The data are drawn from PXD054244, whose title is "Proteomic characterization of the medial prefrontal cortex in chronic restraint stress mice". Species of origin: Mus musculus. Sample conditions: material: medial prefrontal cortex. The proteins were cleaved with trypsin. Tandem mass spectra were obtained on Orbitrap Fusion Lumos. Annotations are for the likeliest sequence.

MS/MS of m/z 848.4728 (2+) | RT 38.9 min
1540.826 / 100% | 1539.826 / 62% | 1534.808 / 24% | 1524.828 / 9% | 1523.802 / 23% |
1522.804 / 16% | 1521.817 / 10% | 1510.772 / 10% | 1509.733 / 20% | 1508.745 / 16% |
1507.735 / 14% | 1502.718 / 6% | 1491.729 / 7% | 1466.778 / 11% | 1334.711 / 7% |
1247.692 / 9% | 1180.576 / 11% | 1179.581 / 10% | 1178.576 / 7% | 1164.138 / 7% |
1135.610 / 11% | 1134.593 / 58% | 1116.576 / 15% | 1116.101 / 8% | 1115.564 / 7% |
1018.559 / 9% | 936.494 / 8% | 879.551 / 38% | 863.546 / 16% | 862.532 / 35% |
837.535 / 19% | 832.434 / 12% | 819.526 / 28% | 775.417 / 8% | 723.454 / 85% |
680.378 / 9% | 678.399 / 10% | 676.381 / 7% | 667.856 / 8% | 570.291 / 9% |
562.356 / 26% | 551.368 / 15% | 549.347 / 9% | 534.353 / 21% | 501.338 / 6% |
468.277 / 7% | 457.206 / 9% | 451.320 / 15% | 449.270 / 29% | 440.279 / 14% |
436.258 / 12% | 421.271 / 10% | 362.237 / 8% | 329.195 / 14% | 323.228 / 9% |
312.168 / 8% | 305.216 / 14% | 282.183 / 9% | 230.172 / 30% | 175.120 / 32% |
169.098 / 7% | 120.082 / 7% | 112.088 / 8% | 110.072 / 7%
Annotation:
175.120	y1
678.399	y6
936.494	y9
1134.593	y11
1247.692	y12
1334.711	y13
667.856	y13^2
362.237	b1
449.270	b2
562.356	b3
1018.559	b8
1521.817	b13
775.417	y7-NH3
832.434	y8-NH3
1116.576	y11-H2O
421.271	a2
534.353	a3
457.206	int PTSGN
570.291	int PTSGNI
112.088	R-NH3 immonium
120.082	F immonium
305.216	cleaved tag
First choice: (tmtpro)-GSLPTSGNISGFVR, 0.90
Elemental formula: C68[13C]7H123N19[15N]2O23
Calculated mass: 1694.9276 Da
Precursor mass error: +2.0 ppm
Cleavages seen: 6 of 13
Organism: Mus musculus